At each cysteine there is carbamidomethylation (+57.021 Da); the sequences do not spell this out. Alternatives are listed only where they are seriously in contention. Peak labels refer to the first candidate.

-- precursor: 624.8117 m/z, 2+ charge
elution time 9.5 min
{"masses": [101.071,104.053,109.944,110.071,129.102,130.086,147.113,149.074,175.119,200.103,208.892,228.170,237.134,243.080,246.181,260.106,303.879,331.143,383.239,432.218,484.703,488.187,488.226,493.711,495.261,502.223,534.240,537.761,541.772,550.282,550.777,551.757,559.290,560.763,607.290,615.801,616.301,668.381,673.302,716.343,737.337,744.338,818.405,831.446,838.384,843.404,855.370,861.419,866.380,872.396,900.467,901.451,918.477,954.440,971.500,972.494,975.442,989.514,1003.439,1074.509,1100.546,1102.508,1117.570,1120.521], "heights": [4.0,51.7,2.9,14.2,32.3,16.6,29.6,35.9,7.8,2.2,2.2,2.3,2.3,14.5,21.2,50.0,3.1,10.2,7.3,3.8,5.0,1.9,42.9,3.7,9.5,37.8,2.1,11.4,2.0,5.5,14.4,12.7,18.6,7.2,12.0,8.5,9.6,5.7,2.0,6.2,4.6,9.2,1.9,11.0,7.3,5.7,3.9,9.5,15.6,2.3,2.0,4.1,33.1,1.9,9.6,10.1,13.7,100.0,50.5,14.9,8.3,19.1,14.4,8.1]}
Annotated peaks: imm(Q) 101.07 | imm(M) 104.05 | imm(H) 110.07 | y_1-H2O 129.10 | y_1-NH3 130.09 | y_1 147.11 | int(QA) 200.10 | y_2-H2O 228.17 | int(HV) 237.13 | b_2-NH3 243.08 | y_2 246.18 | b_2 260.11 | b_3 331.14 | y_3 383.24 | b_8-NH3 2+ 493.71 | y_8 2+ 495.26 | b_8 2+ 502.22 | y_9-H2O 2+ 550.28 | y_9-NH3 2+ 550.78 | b_9 2+ 551.76 | y_9 2+ 559.29 | precursor-H2O 2+ 615.80 | precursor-NH3 2+ 616.30 | y_5 668.38 | b_6 737.34 | y_6 831.45 | a_7 838.38 | b_7 866.38 | y_7-H2O 900.47 | y_7-NH3 901.45 | y_7 918.48 | y_8-H2O 971.50 | y_8-NH3 972.49 | a_8 975.44 | y_8 989.51 | b_8 1003.44 | a_9 1074.51 | y_9-NH3 1100.55 | b_9 1102.51 | y_9 1117.57
Possible peptides:
- MQASYREHVK 99%
Precursor mass error: +0.6 ppm
Intensity explained: 79%
Cleavages seen: 9 of 9
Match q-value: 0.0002
From protein: Ribosome-binding protein 1 (RRBP1, Q9P2E9)
Location: 762-771
Species: Homo sapiens
Order taken from the database: none

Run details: The sample was prepared from Homo sapiens. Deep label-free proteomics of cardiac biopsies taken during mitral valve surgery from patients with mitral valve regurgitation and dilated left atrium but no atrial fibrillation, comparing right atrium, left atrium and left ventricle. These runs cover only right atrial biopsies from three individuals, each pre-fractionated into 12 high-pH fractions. Conditions of this sample: material: right atrium biopsy; clinical group: mitral valve regurgitation; fraction: 11. Digestion was done with trypsin. The instrument was Q Exactive, and the fragmentation method was HCD.